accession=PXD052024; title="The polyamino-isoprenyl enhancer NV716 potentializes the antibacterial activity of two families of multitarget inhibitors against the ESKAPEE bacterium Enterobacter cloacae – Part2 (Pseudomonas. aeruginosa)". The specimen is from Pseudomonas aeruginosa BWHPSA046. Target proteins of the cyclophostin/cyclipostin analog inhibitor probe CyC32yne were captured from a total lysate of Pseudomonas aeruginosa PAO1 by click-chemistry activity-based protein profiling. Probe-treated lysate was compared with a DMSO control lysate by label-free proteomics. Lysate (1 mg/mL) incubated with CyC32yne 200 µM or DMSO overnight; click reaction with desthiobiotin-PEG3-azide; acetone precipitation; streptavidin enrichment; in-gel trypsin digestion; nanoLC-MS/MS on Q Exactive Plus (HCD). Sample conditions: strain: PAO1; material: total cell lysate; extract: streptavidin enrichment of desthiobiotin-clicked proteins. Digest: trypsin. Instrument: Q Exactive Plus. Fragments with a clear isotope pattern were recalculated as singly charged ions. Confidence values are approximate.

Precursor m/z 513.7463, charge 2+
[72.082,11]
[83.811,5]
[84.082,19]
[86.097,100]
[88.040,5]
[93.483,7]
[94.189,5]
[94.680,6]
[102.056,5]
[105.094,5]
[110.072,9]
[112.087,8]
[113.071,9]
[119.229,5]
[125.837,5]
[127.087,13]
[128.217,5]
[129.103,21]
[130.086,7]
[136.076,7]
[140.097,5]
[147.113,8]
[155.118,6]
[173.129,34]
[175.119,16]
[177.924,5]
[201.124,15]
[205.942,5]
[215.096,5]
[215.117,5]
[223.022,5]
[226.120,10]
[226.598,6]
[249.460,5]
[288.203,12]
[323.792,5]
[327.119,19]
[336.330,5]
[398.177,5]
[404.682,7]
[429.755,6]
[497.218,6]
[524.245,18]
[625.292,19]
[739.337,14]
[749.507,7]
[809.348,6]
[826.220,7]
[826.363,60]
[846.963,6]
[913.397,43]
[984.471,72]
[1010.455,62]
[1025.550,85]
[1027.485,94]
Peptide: LSSNTYGER (confidence 80%) or LSNSTYGER (confidence 15%)
More than one sequence is compatible with the scan.
Matched peaks for the leading candidate: y(1) at 175.119, y(4) at 524.245, y(5) at 625.292, y(6) at 739.337, y(7) at 826.363, y(8) at 913.397, b(2) at 201.124, y(7)-NH3 at 809.348, y(7)-H2O^2 at 404.682, a(2) at 173.129, L/I immonium at 86.097, E immonium at 102.056, R-NH3 immonium at 112.087, Y immonium at 136.076